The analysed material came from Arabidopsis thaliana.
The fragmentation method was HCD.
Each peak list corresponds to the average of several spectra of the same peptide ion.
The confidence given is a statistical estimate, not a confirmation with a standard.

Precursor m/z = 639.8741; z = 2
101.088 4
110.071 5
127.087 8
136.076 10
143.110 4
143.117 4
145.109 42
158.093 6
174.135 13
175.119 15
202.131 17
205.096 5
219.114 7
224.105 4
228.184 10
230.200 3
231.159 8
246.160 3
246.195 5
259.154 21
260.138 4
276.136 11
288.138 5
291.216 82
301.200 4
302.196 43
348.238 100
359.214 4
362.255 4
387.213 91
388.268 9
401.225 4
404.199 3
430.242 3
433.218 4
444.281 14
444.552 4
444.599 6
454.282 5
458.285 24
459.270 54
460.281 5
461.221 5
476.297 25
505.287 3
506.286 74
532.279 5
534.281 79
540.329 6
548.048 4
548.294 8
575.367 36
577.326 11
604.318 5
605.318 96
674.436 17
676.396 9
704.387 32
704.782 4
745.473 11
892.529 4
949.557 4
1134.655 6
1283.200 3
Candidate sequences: {"[iTRAQ4plex]-GGAGFAVVQGK[iTRAQ4plex]": "secure, 99%"}
Mods: an iTRAQ 4-plex tag on the N-terminus and an iTRAQ 4-plex tag on K11 | Chemical formula: C52[13C]6H95N15[15N]2O15 | Share of listed intensity explained: 82% | Bond coverage: 10 of 10 | Species: Arabidopsis thaliana
Matched peaks:
145.109  cleaved tag
174.135  a1
202.131  b1
205.096  int(GF)
219.114  int(FA)
231.159  a2
259.154  b2
276.136  int(AGF)
291.216  y1
302.196  a3
348.238  y2
359.214  a4
387.213  b4
458.285  y3-H2O
459.270  y3-NH3
460.281  y3-NH3 iso1
476.297  y3
506.286  a5
534.281  b5
575.367  y4
577.326  a6
605.318  b6
674.436  y5
676.396  a7
704.387  b7
745.473  y6
949.557  y8